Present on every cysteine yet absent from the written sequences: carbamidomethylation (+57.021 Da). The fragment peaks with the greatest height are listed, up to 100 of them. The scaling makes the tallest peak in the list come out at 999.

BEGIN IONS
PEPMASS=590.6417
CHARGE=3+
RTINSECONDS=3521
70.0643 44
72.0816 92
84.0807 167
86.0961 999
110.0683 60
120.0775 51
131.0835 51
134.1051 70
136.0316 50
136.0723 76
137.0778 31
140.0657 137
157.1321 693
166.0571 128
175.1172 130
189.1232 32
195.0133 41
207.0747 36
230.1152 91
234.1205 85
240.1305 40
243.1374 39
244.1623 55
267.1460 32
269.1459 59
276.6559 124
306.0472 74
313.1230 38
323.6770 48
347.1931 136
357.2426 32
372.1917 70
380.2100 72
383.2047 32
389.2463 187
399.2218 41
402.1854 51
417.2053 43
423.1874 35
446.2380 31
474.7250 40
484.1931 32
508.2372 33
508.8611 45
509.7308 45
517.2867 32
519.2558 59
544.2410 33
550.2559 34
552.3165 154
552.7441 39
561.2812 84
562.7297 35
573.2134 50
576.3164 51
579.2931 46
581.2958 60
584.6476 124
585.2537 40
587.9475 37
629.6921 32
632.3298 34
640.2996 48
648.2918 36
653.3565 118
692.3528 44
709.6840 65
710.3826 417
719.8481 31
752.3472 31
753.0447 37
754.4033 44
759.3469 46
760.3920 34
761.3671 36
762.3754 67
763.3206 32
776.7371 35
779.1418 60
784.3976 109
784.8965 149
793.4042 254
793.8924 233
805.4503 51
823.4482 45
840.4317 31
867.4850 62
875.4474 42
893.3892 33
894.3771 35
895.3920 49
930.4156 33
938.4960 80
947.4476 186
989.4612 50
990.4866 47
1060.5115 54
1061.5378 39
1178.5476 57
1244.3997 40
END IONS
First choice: AIFNKEEDIGTYTIR
Estimated confidence: high
Formula: C79H124N20O26
Monoisotopic mass: 1768.8996 Da
Precursor error: +2.1 ppm
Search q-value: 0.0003
Observed mass: 1768.903 Da
Order not shown by the fragments: A1-I2, K5-E7, T13-I14
Ion assignments:
84.0807 imm(K-NH3)
86.0961 imm(L/I)
120.0775 imm(F)
136.0723 imm(Y)
157.1321 a2
175.1172 y1
276.6559 y4(2+)
389.2463 y3
423.1874 internal-GTYT
446.2380 b4
519.2558 internal-FNKE
552.3165 y4
584.6476 p-H2O(3+)
653.3565 y5
710.3826 y6
719.8481 y12(2+)
784.3976 y13-H2O(2+)
784.8965 y13-NH3(2+)
793.4042 y13(2+)
805.4503 y7-H2O
823.4482 y7
930.4156 b8-NH3
938.4960 y8
947.4476 b8
1060.5115 b9
1178.5476 y10-H2O

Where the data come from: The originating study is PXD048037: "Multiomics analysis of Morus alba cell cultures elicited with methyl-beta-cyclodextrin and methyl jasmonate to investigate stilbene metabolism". The sample derives from Morus alba. Sample conditions: material: suspension culture cells; extract: total protein, phenol extraction, tryptic digest. Proteins were subjected to digestion with trypsin. Tandem mass spectra were obtained on 6550 iFunnel Q-TOF LC/MS by means of CID fragmentation.